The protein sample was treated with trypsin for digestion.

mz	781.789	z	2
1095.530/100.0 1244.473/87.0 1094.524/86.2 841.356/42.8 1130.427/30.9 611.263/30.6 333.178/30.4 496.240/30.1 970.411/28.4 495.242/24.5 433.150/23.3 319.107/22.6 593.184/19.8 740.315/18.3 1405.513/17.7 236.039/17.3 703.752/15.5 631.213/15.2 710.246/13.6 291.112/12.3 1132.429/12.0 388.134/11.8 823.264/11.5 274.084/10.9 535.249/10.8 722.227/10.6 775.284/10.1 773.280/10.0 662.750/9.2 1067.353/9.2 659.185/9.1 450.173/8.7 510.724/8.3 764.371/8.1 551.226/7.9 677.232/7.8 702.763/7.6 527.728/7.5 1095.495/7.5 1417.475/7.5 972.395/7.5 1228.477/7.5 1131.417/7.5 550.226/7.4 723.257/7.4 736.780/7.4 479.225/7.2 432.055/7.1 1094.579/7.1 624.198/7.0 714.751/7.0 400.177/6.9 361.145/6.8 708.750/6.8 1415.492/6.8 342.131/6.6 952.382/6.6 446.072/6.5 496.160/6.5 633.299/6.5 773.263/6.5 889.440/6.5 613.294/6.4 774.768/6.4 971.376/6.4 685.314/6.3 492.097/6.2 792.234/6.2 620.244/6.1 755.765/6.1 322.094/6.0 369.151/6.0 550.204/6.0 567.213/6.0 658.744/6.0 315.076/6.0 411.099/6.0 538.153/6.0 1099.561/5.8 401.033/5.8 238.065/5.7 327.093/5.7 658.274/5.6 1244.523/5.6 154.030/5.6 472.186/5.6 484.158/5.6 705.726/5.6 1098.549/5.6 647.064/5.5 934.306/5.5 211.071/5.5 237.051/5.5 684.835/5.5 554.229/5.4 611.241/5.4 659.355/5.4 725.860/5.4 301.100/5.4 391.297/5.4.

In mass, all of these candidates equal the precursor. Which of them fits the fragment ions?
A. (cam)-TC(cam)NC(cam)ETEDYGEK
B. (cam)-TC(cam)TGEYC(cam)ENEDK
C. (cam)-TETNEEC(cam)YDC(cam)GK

The peptide is (cam)-TC(cam)NC(cam)ETEDYGEK (A).

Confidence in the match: 90%
Peak labels: 291.112 (a2), 301.100 (b2-H2O), 319.107 (b2), 333.178 (y3), 433.150 (b3), 496.240 (y4), 593.184 (b4), 611.263 (y5), 702.763 (y11++), 722.227 (b5), 740.315 (y6), 773.280 (precursor-NH3++), 823.264 (b6), 841.356 (y7), 934.306 (b7-H2O), 952.382 (y8-H2O), 970.411 (y8), 1067.353 (b8), 1130.427 (y9), 1244.473 (y10)